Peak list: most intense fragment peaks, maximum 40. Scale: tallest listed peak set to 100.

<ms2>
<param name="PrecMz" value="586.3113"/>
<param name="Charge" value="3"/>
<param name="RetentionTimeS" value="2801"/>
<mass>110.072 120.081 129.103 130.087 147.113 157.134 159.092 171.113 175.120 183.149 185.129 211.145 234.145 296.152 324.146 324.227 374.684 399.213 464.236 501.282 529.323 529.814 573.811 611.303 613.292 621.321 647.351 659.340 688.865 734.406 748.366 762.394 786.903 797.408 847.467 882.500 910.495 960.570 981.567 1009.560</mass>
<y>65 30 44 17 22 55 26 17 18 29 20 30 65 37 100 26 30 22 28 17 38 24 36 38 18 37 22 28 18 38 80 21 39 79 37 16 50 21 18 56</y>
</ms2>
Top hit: AIMRPNNLVHFTESK
Estimated confidence: 0.99
Formula: C77H125N23O22S; Monoisotopic mass: 1755.9090 Da; Explained intensity: 62%; Cleavages seen: 8 of 14; Protein: E3 ubiquitin-protein ligase UBR4 (UBR4, Q5T4S7); Location: 2581-2595; Organism: Homo sapiens
Fragment annotation: 748.37 [y6] | 797.41 [b7] | 110.07 [imm H] | 234.15 [y2] | 1009.56 [b9] | 157.13 [a2] | 910.50 [b8] | 129.10 [y1-H2O] | 786.90 [y13++] | 611.30 [y5] | 573.81 [b10++] | 120.08 [imm F] | 374.68 [y6++] | 464.24 [y4] | 147.11 [y1] | 647.35 [b11++] | 399.21 [b7++] | 762.39 [b13++] | 185.13 [b2] | 981.57 [a9] | 688.87 [b12-H2O++] | 130.09 [y1-NH3] | 882.50 [a8]

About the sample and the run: Organism(s): Homo sapiens. Fragmentation by HCD.